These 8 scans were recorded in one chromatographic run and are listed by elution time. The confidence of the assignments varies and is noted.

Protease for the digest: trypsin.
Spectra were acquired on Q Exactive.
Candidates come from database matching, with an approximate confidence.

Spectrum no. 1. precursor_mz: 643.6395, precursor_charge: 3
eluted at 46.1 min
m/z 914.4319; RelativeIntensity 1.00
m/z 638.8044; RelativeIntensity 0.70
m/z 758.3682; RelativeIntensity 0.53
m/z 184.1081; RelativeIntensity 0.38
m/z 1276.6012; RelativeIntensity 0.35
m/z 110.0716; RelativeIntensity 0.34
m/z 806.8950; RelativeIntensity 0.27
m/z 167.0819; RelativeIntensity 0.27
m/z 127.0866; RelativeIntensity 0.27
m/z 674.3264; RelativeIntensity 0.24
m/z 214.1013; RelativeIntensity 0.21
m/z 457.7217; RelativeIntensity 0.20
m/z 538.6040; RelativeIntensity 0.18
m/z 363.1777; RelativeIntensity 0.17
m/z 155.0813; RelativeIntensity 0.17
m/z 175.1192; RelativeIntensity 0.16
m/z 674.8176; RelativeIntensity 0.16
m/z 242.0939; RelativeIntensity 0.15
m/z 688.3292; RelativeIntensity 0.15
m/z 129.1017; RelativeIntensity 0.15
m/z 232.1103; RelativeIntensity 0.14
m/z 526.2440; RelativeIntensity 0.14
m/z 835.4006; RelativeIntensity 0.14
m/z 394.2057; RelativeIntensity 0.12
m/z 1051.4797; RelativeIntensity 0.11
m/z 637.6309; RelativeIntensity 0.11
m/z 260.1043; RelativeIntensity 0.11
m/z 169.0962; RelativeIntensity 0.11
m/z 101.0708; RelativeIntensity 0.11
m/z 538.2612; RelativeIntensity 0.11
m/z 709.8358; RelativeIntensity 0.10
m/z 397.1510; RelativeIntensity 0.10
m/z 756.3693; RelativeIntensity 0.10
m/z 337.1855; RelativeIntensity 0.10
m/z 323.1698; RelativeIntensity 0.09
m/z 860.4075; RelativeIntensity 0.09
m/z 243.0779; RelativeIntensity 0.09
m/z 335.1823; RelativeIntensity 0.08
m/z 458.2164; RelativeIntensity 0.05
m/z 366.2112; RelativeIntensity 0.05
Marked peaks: 175.1192 y1 +R, 688.3292 y6, 914.4319 y8 +PE, 457.7217 y8(2+), 1051.4797 y9 +H, 526.2440 y9(2+), 1276.6012 y12 +PGA, 638.8044 y12(2+), 674.3264 y13(2+) +A, 709.8358 y14(2+) +A, 758.3682 y15(2+) +P, 806.8950 y16(2+) +P, 538.2612 y16(3+), 835.4006 y17(2+) +G, 260.1043 b2 +QM, 242.0939 b2-H2O, 243.0779 b2-NH3, 397.1510 b4-NH3, 860.4075 b10-H2O, 101.0708 a1, 232.1103 a2, 637.6309 parent-H2O(3+), 127.0866 int(GP-CO), 155.0813 int(GP), 169.0962 int(PA), 323.1698 int(GPPA), 337.1855 int(PPAA), 363.1777 int(PGAH), 394.2057 int(PAAPG), 110.0716 imm. H
Best candidate: QMGPPAAPGAHPENQQ(deam)AAR
Posterior probability: 35%
Also possible: QMGPPAAPGAHPENQ(deam)QAAR, 35%; QMGPPAAPGAHPEN(deam)QQAAR, 25%
The site of the modification is ambiguous.
Precursor neutral mass: 1927.897 Da

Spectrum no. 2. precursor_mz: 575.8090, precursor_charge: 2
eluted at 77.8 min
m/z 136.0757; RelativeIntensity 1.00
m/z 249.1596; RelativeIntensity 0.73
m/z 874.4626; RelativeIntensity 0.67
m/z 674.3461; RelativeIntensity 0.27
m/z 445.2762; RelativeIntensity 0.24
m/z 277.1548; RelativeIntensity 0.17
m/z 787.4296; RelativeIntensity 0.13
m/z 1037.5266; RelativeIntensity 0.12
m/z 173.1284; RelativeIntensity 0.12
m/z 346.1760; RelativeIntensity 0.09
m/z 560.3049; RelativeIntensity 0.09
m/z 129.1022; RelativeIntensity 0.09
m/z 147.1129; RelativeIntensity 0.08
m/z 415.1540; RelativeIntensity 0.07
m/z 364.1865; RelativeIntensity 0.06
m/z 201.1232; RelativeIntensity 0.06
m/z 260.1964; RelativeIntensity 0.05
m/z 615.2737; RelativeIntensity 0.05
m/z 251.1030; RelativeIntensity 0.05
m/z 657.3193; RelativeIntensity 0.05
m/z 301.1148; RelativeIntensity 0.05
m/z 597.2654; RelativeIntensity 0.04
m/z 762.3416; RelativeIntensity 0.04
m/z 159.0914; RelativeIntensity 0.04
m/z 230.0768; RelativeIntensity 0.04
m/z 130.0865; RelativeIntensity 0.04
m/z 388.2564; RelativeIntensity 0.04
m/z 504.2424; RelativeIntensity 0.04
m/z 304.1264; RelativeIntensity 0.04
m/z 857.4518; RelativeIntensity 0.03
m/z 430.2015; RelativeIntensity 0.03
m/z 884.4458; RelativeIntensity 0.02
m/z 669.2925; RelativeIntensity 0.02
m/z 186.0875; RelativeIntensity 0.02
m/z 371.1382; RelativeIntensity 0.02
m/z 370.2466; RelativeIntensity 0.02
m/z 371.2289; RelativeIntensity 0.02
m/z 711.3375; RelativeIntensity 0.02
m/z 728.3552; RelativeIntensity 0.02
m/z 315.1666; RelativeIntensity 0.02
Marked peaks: 147.1129 y1 +K, 260.1964 y2 +L, 388.2564 y3 +Q, 445.2762 y4 +G, 560.3049 y5 +N(deam), 674.3461 y6 +N, 787.4296 y7 +I, 874.4626 y8 +S, 1037.5266 y9 +Y, 277.1548 b2 +LY, 364.1865 b3 +S, 129.1022 y1-H2O, 130.0865 y1-NH3, 370.2466 y3-H2O, 371.2289 y3-NH3, 657.3193 y6-NH3, 346.1760 b3-H2O, 249.1596 a2, 173.1284 int(SI-CO), 186.0875 int(GQ), 201.1232 int(SI), 230.0768 int(NN(deam)), 251.1030 int(YS), 301.1148 int(N(deam)GQ), 315.1666 int(SIN), 415.1540 int(NN(deam)GQ), 136.0757 imm. Y
Best candidate: LYSINN(deam)GQLK
Posterior probability: 99%
Precursor neutral mass: 1149.603 Da

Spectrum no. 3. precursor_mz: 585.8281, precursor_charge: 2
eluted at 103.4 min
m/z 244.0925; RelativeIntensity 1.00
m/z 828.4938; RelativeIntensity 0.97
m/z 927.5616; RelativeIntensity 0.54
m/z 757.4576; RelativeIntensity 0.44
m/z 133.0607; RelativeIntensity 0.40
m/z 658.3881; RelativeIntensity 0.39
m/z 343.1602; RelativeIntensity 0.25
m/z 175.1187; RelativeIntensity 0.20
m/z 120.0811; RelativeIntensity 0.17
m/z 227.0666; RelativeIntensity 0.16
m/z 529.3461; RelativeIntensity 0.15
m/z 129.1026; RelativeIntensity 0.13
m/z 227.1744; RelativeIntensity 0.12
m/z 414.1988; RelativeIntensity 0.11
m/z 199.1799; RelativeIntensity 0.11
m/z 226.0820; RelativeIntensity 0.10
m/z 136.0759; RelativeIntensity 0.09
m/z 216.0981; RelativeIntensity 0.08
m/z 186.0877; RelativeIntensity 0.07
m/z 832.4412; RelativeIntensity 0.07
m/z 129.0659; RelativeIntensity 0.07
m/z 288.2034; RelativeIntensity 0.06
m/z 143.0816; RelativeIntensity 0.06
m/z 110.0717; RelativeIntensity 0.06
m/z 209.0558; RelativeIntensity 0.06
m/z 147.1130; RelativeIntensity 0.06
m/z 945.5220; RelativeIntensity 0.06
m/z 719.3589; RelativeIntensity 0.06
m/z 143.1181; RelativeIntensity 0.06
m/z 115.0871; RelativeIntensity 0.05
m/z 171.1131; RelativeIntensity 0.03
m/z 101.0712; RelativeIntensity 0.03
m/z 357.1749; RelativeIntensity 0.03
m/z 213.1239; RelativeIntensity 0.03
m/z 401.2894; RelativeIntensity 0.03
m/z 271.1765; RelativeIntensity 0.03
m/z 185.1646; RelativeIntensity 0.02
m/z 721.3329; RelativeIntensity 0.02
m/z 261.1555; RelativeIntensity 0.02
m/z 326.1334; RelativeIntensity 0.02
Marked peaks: 175.1187 y1 +R, 288.2034 y2 +L, 401.2894 y3 +I, 529.3461 y4 +Q, 658.3881 y5 +E, 757.4576 y6 +V, 828.4938 y7 +A, 927.5616 y8 +V, 244.0925 b2 +N(deam)Q, 343.1602 b3 +V, 414.1988 b4 +A, 271.1765 y2-NH3, 226.0820 b2-H2O, 227.0666 b2-NH3, 326.1334 b3-NH3, 216.0981 a2, 143.1181 int(VA-CO), 171.1131 int(VA), 199.1799 int(IL-CO), 227.1744 int(IL), 357.1749 int(VEQ), 101.0712 imm. Q
Best candidate: N(deam)QVAVEQILR
Posterior probability: 60%
Also possible: NQ(deam)VAVEQILR, 40%
The site of the modification is ambiguous.
Precursor neutral mass: 1169.642 Da

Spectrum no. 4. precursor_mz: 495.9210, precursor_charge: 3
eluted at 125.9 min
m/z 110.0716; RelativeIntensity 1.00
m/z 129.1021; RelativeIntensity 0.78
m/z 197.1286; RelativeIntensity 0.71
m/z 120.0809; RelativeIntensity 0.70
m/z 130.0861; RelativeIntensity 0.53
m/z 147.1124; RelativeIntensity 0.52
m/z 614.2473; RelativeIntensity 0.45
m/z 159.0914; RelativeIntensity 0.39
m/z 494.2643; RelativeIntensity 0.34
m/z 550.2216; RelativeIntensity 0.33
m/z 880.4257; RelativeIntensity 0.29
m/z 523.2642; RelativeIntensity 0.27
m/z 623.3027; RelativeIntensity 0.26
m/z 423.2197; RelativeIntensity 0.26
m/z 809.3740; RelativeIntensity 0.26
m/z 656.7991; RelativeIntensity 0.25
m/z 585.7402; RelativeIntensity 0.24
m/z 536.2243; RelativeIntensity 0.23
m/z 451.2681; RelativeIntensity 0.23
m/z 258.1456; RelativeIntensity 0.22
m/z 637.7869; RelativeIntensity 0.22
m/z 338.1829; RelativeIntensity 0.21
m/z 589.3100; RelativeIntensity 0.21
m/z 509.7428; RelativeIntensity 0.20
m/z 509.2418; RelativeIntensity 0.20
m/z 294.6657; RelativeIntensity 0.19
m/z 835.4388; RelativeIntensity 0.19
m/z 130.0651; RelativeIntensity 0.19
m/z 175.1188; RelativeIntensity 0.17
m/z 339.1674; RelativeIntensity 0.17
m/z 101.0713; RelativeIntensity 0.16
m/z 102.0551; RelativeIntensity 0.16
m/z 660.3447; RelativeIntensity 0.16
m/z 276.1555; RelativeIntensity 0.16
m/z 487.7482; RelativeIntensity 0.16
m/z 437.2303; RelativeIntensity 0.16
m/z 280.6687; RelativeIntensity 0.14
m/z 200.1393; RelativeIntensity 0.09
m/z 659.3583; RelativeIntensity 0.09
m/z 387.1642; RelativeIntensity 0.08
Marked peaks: none
Best candidate: no peptide assigned
Precursor neutral mass: 1484.741 Da

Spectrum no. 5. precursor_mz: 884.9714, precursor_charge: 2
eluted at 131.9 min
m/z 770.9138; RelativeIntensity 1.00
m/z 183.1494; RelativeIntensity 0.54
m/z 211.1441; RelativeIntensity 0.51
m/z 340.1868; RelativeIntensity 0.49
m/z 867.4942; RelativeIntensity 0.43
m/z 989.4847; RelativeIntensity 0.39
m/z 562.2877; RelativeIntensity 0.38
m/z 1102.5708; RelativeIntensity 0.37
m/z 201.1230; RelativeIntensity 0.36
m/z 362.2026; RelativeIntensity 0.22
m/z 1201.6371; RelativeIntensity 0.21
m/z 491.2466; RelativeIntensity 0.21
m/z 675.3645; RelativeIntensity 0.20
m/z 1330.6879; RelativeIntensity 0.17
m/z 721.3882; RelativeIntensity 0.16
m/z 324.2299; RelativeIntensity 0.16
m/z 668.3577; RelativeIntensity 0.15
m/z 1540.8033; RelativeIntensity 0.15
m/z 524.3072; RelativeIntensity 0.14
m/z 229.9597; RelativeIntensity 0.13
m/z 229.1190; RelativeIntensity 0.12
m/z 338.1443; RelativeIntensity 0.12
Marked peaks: 989.4847 y8, 1102.5708 y9 +L, 1201.6371 y10 +V, 1330.6879 y11 +E, 1540.8033 y13 +PI, 770.9138 y13(2+), 229.1190 b2 +DI, 201.1230 a2, 183.1494 int(IP-CO), 211.1441 int(IP), 324.2299 int(IPI), 340.1868 int(PIE)
Best candidate: DIPIEVLELDNKND(me)K
Posterior probability: 15%
Also possible: DIPIEVLELD(me)NKNDK, 15%; DIPIEVLE(me)LDNKNDK, 5%; another sequence or form, 65%
The site of the modification is ambiguous.
Precursor neutral mass: 1767.928 Da

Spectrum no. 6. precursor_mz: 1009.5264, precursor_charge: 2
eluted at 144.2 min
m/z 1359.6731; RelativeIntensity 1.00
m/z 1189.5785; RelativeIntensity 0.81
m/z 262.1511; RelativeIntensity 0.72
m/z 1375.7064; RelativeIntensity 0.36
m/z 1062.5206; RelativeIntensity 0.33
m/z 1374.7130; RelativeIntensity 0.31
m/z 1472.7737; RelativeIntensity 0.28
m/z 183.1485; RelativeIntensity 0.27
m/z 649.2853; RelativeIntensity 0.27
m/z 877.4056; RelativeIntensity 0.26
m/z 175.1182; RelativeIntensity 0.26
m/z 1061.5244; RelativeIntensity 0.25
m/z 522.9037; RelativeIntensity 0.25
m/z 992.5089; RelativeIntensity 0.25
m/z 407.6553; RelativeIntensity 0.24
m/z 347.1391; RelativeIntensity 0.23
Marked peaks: 175.1182 y1 +R, 262.1511 y2 +S, 649.2853 y6, 877.4056 y8 +EV, 1061.5244 y10 +AI, 1189.5785 y11 +Q, 1359.6731 y13 +GL, 1472.7737 y14 +L, 347.1391 int(SQM), 1062.5206 y10+i
Best candidate: VVSQMLGLQAIEVNASDSR via the M+1 peak
Posterior probability: 90%
Precursor neutral mass: 2017.038 Da (M+1 peak)

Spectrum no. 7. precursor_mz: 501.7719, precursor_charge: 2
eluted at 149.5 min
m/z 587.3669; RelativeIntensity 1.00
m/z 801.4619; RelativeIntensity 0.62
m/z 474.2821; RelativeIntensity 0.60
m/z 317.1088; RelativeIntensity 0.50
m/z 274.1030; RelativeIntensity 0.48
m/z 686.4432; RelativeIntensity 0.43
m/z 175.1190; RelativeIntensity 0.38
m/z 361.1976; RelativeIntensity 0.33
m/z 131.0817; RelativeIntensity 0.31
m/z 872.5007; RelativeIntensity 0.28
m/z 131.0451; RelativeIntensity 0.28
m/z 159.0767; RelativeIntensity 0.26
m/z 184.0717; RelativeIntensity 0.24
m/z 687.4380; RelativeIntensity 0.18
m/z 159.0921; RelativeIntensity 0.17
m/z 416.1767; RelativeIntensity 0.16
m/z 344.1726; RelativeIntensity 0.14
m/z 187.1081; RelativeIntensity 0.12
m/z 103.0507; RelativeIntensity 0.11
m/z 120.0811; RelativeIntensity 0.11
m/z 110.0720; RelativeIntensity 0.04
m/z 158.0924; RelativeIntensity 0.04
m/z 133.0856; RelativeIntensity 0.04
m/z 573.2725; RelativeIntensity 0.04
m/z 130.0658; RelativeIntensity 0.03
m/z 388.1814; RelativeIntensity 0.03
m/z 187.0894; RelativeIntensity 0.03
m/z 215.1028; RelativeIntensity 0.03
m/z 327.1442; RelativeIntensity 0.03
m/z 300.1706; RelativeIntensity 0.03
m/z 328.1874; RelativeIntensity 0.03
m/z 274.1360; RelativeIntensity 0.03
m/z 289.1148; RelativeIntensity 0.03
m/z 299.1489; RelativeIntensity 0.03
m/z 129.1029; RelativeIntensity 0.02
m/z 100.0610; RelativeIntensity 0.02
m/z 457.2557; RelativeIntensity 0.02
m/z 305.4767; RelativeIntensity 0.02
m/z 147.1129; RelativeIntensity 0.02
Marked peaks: 175.1190 y1 +R, 361.1976 y2 +W, 474.2821 y3 +L, 587.3669 y4 +L, 801.4619 y6 +DV, 872.5007 y7 +A, 131.0451 b1 +(carb)-S, 317.1088 b3 +AD, 416.1767 b4 +V, 158.0924 y1-NH3, 344.1726 y2-NH3, 457.2557 y3-NH3, 184.0717 b2-H2O, 103.0507 a1, 289.1148 a3, 388.1814 a4, 187.1081 int(DV-CO), 215.1028 int(DV), 300.1706 int(LW), 328.1874 int(DVL), 159.0921 imm. W
Best candidate: (carb)-SADVLLWR
Posterior probability: 90%
Precursor neutral mass: 1001.529 Da

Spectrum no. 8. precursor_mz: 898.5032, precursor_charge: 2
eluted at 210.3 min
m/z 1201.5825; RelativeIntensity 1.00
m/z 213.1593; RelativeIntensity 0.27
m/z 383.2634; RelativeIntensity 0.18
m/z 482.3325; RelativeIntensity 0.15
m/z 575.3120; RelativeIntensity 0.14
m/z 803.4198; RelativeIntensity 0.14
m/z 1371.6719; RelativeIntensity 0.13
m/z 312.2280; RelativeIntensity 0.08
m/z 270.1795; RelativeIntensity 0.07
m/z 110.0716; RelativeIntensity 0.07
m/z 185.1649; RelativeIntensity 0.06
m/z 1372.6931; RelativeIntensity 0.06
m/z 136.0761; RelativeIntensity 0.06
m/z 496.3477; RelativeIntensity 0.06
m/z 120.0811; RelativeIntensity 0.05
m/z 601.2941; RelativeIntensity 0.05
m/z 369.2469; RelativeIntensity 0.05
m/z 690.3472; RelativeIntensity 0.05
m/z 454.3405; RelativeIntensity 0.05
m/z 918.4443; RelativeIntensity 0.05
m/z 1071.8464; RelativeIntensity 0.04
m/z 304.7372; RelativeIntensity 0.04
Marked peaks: none
Best candidate: unknown
Precursor neutral mass: 1794.992 Da